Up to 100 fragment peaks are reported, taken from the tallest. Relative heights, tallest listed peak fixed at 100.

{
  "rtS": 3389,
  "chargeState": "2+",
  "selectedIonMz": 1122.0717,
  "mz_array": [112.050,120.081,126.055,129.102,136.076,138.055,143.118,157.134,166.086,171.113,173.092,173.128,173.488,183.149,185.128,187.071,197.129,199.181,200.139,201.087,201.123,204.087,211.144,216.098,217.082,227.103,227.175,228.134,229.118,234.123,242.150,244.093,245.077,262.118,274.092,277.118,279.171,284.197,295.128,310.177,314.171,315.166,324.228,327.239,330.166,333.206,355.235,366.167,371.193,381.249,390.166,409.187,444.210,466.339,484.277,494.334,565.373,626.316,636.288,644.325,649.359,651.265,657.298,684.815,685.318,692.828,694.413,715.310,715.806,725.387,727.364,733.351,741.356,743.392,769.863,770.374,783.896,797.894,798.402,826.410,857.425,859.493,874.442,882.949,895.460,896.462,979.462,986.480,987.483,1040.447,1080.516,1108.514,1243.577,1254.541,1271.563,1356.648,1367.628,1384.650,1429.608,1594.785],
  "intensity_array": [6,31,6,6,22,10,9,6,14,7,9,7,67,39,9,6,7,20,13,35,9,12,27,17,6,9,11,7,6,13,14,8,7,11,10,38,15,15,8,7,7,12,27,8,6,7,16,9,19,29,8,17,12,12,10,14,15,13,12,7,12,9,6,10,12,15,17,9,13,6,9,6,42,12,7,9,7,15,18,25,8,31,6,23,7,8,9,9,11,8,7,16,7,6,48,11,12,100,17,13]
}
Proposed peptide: IANDNSLNHEYLPILGLAEF
How sure: confident, 99%
Other candidates: none found
Modified residues: none; Elemental formula: C102H155N25O32; Precursor error: +0.8 ppm; Matched intensity: 47%; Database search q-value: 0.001; From protein: Aspartate aminotransferase, cytoplasmic (GOT1, P17174); Position in protein: 61-80; Protein's organism: Homo sapiens; Observed mass: 2242.129 Da; Peptide ends: one end was not made by the enzyme
Peak annotations:
| m/z | ion |
|---|---|
| 120.081 | immonium F |
| 136.076 | immonium Y |
| 157.134 | a2 |
| 166.086 | y1 |
| 185.128 | b2 |
| 242.150 | internal GLA |
| 277.118 | y2-H2O |
| 284.197 | internal ILG |
| 295.128 | y2 |
| 314.171 | internal LAE |
| 315.166 | internal NSL |
| 324.228 | internal LPI |
| 355.235 | internal LGLA |
| 366.167 | y3 |
| 371.193 | internal GLAE |
| 381.249 | internal PILG |
| 494.334 | internal PILGL |
| 565.373 | internal PILGLA |
| 636.288 | b11²⁺ |
| 649.359 | y6 |
| 692.828 | b12²⁺ |
| 741.356 | b13²⁺ |
| 797.894 | b14²⁺ |
| 798.402 | b14²⁺ iso1 |
| 859.493 | y8 |
| 874.442 | b16-NH3²⁺ |
| 882.949 | b16²⁺ |
| 979.462 | b9 |
| 1243.577 | a11 |
| 1254.541 | b11-NH3 |
| 1271.563 | b11 |
| 1356.648 | a12 |
| 1367.628 | b12-NH3 |
| 1384.650 | b12 |
| 1594.785 | b14 |

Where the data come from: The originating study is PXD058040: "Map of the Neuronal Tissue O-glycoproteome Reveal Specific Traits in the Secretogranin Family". Species: Homo sapiens. Sample details: strain: SH-SY5Y; material: conditioned culture medium (secretome); genotype: wild type; medium: serum-free RPMI. Enzyme: trypsin. Which instrument and fragmentation? Orbitrap Fusion and HCD.